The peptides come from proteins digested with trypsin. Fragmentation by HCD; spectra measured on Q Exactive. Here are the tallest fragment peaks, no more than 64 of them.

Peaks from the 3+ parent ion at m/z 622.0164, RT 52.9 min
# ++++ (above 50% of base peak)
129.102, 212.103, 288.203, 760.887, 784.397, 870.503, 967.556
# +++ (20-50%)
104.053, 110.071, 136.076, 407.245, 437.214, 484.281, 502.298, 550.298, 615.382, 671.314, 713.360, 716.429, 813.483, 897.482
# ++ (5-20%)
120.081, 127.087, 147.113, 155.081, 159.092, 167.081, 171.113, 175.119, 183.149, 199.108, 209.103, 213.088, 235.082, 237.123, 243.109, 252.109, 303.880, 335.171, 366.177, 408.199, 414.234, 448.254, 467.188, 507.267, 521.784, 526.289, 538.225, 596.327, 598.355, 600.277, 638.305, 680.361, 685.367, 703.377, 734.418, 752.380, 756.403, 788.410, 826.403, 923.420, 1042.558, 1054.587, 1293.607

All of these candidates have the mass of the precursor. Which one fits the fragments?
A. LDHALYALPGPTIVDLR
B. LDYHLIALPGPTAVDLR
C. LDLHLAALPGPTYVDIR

(A)
Counting the matched b and y ions gives 16 for A, 3 for B and 4 for C.

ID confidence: 99%
Annotation:
mz,ion
175.119,y1
288.203,y2
502.298,y4
615.382,y5
716.429,y6
813.483,y7
407.245,y7²⁺
870.503,y8
967.556,y9
484.281,y9²⁺
366.177,b3
437.214,b4
550.298,b5
713.360,b6
784.397,b7
897.482,b8
598.355,y5-NH3
685.367,a6
756.403,a7
127.087,PG-CO internal
155.081,PG internal
171.113,PT-CO internal
199.108,PT internal
209.103,HA internal
526.289,PTIVD internal
110.071,imm. H
136.076,imm. Y